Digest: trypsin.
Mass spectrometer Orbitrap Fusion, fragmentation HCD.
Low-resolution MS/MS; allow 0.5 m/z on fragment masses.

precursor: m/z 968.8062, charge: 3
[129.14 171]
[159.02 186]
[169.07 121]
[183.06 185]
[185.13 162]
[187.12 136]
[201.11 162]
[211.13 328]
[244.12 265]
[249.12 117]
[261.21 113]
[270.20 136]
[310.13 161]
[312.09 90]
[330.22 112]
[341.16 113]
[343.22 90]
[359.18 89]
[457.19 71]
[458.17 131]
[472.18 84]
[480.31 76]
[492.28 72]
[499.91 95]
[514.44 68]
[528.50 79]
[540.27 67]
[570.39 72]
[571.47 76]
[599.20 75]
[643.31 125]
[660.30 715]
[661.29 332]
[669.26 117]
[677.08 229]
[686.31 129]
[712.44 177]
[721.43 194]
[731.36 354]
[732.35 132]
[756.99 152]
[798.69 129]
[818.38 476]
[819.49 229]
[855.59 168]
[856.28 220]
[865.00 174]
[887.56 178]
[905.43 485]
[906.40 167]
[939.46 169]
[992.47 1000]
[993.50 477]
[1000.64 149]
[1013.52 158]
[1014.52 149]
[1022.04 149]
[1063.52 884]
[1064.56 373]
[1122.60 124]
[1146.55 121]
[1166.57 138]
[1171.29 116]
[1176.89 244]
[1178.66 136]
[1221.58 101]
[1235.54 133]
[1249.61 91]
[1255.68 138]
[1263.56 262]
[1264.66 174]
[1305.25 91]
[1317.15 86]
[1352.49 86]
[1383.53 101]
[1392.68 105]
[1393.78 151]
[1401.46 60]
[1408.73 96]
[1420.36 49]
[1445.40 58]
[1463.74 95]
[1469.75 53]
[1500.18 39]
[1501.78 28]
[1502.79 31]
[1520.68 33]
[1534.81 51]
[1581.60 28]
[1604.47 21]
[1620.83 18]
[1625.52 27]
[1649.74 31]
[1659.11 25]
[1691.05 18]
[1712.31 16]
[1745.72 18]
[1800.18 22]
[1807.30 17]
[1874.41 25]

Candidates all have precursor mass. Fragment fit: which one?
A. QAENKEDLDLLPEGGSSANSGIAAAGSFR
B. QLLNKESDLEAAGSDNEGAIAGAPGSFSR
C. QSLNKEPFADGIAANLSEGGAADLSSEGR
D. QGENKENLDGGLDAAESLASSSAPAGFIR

Result: D, QGENKENLDGGLDAAESLASSSAPAGFIR.

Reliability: 99%
Annotated peaks: y4 492.28, y6 +PA 660.30, y7 +A 731.36, y8 +S 818.38, y9 +S 905.43, y10 +S 992.47, y11 +A 1063.52, y13 +SL 1263.56, y14 +E 1392.68, y15 +A 1463.74, y16 +A 1534.81, y17 +D 1649.74, y20++ +GGL 939.46, b6 686.31, b8++ +NL 457.19, b12 1255.68, b14++ +DA 721.43, b15++ +A 756.99, b17++ +ES 865.00, b20++ +LAS 1000.64, b26++ 1235.54, y6-NH3 643.31, b2-NH3 169.07, b5-NH3 540.27, b6-NH3 669.26, b13-H2O 1352.49, b14-H2O++ 712.44, y2-H2O or b5-H2O++ 270.20, y6 M+1 661.29, y8 M+1 819.49, y9 M+1 906.40, y10 M+1 993.50, y11 M+1 1064.56, y13 M+1 1264.66